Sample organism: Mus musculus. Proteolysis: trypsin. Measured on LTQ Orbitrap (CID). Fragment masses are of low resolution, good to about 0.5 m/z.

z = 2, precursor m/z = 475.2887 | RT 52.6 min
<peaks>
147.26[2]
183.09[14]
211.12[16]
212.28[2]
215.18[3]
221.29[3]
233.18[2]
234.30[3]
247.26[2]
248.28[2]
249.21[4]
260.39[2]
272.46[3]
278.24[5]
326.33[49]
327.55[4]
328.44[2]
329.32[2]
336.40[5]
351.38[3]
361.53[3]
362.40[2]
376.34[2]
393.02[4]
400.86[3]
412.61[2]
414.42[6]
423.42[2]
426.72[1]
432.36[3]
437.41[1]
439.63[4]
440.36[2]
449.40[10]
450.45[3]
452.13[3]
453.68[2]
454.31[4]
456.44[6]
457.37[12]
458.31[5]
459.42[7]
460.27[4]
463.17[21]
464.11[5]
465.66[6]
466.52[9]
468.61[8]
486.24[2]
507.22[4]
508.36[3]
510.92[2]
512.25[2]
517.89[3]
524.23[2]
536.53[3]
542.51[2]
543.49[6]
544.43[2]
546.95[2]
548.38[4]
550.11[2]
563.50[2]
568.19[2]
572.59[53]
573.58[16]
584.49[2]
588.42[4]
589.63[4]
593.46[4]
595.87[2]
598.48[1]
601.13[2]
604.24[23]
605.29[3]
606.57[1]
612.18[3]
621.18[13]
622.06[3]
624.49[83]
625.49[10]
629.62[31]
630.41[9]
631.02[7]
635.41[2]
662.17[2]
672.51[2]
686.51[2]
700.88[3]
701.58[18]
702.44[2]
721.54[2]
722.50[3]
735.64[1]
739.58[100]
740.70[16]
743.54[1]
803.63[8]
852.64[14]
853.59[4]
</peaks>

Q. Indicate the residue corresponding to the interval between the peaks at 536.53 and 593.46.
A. Observed 56.93, residue mass 57.02, matched to glycine (G).

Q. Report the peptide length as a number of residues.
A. Number of residues: 9.

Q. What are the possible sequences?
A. PLDPLGPLK (very high, 99%)

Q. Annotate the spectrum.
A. y7 (739.58) | y6 (624.49) | b3 (326.33) | y7 isotope (740.70) | y8 (852.64) | y6 isotope (625.49) | parent-H2O++ (466.52) | b8 (803.63) | y4 (414.42) | y8 isotope (853.59) | b6 (593.46) | b5 (536.53) | y7-NH3 (722.50) | y2 (260.39)

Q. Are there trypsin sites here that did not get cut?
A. None were missed.

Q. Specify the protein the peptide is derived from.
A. Nuclear receptor corepressor 2 (Ncor2, Q9WU42), residues 1368 to 1376.

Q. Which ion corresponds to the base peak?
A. That's y7 at m/z 739.58, in other words the last 7 residues (DPLGPLK), charge 1+.